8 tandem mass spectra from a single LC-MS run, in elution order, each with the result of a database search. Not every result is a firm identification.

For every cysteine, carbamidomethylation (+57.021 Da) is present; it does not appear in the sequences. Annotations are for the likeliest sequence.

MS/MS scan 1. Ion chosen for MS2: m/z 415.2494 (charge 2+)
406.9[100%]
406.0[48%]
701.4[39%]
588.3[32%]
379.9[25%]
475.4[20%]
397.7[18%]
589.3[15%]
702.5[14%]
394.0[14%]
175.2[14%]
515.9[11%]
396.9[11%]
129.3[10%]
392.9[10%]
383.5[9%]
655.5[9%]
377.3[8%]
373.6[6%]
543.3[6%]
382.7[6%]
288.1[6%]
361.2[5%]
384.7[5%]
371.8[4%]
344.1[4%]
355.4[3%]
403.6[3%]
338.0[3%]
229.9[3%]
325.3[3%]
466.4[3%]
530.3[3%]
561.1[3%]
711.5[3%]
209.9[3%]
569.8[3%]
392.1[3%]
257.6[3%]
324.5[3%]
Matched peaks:
  175.2 y1
  361.2 y3
  475.4 y4
  588.3 y5
  701.4 y6
  355.4 b3
  655.5 b6
  406.0 prec-18^2+
  589.3 y5 iso1
  702.5 y6 iso1
Candidates:
1. KLLNADR 0.85
PTMs: none | Theoretical neutral mass: 828.4818 Da | Cleavages seen: 5 of 6 | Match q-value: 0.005 | Observed mass: 828.484 Da | Order taken from the database: A5-D6

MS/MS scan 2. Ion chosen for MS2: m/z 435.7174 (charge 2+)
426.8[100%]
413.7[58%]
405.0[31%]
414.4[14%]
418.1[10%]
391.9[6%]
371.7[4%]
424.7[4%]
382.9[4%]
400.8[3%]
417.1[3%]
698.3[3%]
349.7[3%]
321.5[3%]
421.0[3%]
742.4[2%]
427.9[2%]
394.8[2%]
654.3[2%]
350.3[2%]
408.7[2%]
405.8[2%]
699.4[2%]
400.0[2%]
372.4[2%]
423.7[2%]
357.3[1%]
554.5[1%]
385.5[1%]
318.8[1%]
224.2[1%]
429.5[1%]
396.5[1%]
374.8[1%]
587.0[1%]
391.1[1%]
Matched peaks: none made
Candidates: no reliable match
Observed mass: 869.420 Da

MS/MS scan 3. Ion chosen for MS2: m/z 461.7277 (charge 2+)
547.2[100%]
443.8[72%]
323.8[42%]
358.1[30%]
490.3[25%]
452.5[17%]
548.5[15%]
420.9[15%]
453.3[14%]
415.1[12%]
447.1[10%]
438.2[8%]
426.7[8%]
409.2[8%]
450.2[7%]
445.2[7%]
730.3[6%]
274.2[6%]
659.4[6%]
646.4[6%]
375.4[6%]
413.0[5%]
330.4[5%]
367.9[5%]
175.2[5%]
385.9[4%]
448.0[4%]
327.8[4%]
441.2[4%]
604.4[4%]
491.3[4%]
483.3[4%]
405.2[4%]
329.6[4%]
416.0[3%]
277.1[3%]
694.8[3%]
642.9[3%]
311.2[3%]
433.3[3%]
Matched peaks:
  175.2 y1
  490.3 y4
  547.2 y5
  646.4 y6
  323.8 y6^2+
  277.1 b2
  433.3 b4
  358.1 b3-18
  415.1 b4-18
  659.4 b6-18
  730.3 b7-18
  452.5 prec-18^2+
  416.0 b4-18 iso1
  491.3 y4 iso1
Candidates:
1. EFVGPM(+15.99)AR 0.75
Observed mass: 921.441 Da

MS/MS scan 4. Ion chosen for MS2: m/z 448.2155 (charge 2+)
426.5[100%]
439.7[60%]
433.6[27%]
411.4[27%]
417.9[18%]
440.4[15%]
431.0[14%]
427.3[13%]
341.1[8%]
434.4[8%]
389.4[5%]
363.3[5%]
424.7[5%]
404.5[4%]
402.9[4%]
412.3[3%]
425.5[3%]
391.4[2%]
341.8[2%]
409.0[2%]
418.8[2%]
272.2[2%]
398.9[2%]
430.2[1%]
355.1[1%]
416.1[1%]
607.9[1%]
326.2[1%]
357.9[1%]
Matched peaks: none made
Candidates: unknown
Observed mass: 894.416 Da

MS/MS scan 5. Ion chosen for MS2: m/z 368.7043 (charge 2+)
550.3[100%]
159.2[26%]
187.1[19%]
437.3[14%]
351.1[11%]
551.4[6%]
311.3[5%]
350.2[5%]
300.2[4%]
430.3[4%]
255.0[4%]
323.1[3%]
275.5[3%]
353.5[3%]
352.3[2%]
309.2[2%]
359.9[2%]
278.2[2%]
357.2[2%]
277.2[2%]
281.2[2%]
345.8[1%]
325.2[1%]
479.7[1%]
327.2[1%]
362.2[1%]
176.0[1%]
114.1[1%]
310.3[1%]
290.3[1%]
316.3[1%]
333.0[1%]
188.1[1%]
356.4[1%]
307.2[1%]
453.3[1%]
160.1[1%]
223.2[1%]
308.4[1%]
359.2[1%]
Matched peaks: none made
Candidates: no confident match
Observed mass: 735.394 Da

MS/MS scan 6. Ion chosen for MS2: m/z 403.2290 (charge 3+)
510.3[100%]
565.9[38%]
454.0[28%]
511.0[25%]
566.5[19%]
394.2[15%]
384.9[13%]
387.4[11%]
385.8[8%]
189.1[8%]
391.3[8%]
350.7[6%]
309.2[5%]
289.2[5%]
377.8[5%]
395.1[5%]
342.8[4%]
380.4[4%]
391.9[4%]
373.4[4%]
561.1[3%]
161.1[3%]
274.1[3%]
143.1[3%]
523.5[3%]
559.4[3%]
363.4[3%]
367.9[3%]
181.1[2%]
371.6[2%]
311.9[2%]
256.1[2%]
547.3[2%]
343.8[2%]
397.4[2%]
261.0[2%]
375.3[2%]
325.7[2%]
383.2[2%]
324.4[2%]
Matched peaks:
  547.3 y4
  454.0 y7^2+
  510.3 y8^2+
  189.1 b2
  161.1 a2
Candidates:
1. STLFLVDKER 0.60
Observed mass: 1206.665 Da

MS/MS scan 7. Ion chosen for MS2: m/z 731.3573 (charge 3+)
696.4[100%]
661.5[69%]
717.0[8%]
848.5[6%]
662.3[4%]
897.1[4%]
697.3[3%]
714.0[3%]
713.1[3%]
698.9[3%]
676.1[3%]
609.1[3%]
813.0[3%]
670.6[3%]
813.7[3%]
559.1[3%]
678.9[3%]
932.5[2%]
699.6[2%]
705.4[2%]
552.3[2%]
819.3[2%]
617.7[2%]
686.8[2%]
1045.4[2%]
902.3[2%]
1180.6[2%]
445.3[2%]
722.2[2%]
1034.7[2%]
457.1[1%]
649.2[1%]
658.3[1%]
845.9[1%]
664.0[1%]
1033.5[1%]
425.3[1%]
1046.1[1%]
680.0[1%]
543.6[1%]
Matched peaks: none made
Candidates: no confident match
Observed mass: 2191.050 Da

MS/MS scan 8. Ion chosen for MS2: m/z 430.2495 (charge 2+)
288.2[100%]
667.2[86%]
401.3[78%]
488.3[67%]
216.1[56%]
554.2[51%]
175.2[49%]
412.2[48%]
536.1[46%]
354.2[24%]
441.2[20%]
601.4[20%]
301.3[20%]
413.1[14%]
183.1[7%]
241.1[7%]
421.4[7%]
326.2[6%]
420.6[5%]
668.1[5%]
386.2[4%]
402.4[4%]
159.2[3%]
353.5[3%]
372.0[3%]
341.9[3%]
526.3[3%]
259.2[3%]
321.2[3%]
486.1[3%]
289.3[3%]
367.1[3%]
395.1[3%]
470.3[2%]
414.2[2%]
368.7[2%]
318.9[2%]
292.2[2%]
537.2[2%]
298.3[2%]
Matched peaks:
  175.2 y1
  288.2 y2
  401.3 y3
  488.3 y4
  601.4 y5
  301.3 y5^2+
  259.2 b2
  470.3 y4-18
  241.1 b2-18
  354.2 b3-18
  441.2 b4-18
  421.4 prec-18^2+
  402.4 y3 iso1
Candidates:
1. EELSLIR 0.80
Observed mass: 858.484 Da

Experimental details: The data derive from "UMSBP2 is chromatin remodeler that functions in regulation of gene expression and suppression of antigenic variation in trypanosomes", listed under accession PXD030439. In terms of species, the sample is from Trypanosoma brucei. The study examines whether the Trypanosoma brucei zinc-finger protein UMSBP2 acts as a chromatin remodeler. Proteins binding UMSBP2 were captured from cell lysate on an affinity column carrying UMSBP2, eluted with high salt, separated by SDS-PAGE, and gel bands were identified by LC-MS/MS. Cell lysate passed over TbUMSBP2 affinity column; high-salt eluates separated by SDS-PAGE, bands excised and trypsin-digested; peptides analysed by LC-MS/MS on LTQ Orbitrap. Sample conditions: material: cell lysate; treatment: affinity pull-down with TbUMSBP2 bait; extract: high-salt eluate, SDS-PAGE gel band, tryptic digest. The protease used was trypsin. Acquired on LTQ Orbitrap with CID. MS2 resolution: low (0.5 m/z tolerance).